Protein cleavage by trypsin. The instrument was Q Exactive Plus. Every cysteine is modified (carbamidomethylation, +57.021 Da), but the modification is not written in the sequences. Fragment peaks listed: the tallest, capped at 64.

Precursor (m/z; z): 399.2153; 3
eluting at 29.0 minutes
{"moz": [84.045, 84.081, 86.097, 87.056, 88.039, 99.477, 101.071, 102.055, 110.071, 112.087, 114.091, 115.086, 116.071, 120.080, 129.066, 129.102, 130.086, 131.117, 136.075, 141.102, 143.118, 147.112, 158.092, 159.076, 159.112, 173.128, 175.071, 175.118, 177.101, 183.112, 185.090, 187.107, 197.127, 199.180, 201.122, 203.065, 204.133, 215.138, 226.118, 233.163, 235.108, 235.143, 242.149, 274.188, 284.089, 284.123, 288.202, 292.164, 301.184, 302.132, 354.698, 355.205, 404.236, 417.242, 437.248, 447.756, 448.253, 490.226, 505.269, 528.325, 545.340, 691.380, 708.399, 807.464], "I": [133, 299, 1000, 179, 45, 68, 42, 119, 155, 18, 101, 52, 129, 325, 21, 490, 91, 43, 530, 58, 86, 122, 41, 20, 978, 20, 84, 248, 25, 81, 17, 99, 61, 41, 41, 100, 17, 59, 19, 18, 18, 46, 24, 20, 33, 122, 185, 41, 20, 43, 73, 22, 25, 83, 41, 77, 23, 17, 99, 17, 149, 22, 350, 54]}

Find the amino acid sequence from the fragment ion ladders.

Neutral mass 1194.624 Da (precursor m/z 399.2153, 3+).

Starting from water plus a proton (19.018), the y series reads from the C-terminus:
y1 175.118: +156.100 = R
y2 288.202: +113.084 = L/I
y3 417.242: +129.040 = E
y4 545.340: +128.098 = K
y5 708.399: +163.059 = Y
y6 807.464: +99.065 = V
Step from the last y ion to MH+: 388.17 = a gap, not read here

In the b series, reading runs from the N-terminus and begins at a proton (1.007):
b2 187.107: +186.100 = possibly S + V
b3 302.132: +115.025 = D

From b 302.132, y 807.464 and the neutral mass: 87.04 = S

Result: [186.100 Da]DSVYKELR, incomplete where a mass is shown. Each L may be isoleucine.

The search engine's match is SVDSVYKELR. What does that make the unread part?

SV weighs 186.100, for the gap of 186.100.
The whole peptide comes to 1194.624 Da, against 1194.624 measured.

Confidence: very high, 99%
Fragment matches: 86.10 immonium L/I, 159.11 a2, 136.08 immonium Y, 708.40 y5, 84.08 immonium K-NH3, 175.12 y1, 288.20 y2, 545.34 y4, 84.05 immonium E-H2O, 284.12 b3-H2O, 102.06 immonium E, 203.07 DS internal, 187.11 b2, 505.27 y8^2, 175.07 DS-CO internal, 417.24 y3, 447.76 y7^2, 807.46 y6, 88.04 immonium D, 302.13 b3, 158.09 y1-NH3, 292.16 YK internal, 404.24 y6^2, 691.38 y5-NH3, 112.09 immonium R-NH3